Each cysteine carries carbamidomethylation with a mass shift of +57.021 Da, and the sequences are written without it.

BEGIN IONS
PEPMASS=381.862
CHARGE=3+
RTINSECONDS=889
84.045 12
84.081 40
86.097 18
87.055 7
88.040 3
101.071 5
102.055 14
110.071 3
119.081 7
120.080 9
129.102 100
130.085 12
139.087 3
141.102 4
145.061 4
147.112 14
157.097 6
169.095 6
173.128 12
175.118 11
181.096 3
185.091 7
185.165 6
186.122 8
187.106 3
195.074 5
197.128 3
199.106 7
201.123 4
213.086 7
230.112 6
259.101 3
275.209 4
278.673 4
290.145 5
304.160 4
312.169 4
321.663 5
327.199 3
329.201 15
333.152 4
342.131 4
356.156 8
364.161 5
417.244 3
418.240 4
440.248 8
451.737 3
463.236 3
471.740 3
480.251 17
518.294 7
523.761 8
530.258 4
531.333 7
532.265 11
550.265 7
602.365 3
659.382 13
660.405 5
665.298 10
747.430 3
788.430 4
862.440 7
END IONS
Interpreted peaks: {"129.102": "y1-18", "84.081": "imm K-17", "86.097": "imm L/I", "480.251": "y9^2", "147.112": "y1", "102.055": "imm E", "659.382": "y6", "84.045": "imm E-18", "130.085": "y1-17", "523.761": "y10^2", "356.156": "b4", "531.333": "y4", "87.055": "imm N", "185.091": "b2", "157.097": "a2", "418.240": "y3", "788.430": "y7", "602.365": "y5", "88.040": "imm D", "259.101": "int. SGN", "451.737": "y8^2", "471.740": "y9-17^2"}
Candidate: PSGNEGAIRDK [high, 99%]
Molecular formula: C46H78N16O18; From protein: Suppressor protein STM1 (STM1, P39015); Protein's organism: Saccharomyces cerevisiae; Neutral mass: 1142.564 Da

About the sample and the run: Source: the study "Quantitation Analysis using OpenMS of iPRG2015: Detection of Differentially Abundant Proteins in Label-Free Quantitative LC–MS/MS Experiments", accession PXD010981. Taxonomy: Saccharomyces cerevisiae. Yeast tryptic digest (200 ng) spiked with six protein digests; reduced, iodoacetamide-alkylated, trypsin digested; 110 min C18 nanoLC gradient on Easy-nLC 1000; Q Exactive DDA top-10 HCD, profile mode. Conditions of this sample: strain: S288c (ATCC 204508); material: tryptic digest of whole cells with spiked-in protein digests; spike-in mixture: sample 1. The proteins were cleaved with trypsin. MS2 spectra: HCD, acquired on Q Exactive.